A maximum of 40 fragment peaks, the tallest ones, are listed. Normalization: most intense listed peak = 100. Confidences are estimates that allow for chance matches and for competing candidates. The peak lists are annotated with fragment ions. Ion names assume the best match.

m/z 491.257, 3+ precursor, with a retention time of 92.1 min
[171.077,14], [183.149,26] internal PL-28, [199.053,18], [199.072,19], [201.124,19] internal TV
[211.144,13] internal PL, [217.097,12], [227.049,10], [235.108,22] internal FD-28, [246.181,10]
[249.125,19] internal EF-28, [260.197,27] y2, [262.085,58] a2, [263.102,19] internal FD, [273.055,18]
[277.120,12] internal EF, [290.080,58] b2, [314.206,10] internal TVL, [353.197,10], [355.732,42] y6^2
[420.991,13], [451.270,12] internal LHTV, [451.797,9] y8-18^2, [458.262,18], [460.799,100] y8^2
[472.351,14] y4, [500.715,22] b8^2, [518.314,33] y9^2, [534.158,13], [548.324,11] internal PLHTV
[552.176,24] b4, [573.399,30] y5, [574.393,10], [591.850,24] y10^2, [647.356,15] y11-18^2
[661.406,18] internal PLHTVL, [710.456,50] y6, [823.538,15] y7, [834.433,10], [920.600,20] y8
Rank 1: C(+57.02)EFDPLHTVLLK [secure]
Molecular formula: C67H106N16O19S
Matched intensity: 80%
Bonds covered: 8 of 11
Observed mass: 1470.749 Da
Stretches of unproven order: C1-E2, V9-L10, L11-K12

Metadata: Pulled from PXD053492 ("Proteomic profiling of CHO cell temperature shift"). Biological source: Cricetulus griseus. Conditions of this sample: strain: CHO-K1 (monoclonal antibody producing); material: cells; medium: SFM-II; treatment: 37 °C (no shift). The protease used was trypsin. Fragmentation was carried out by HCD, with Orbitrap Eclipse as the instrument.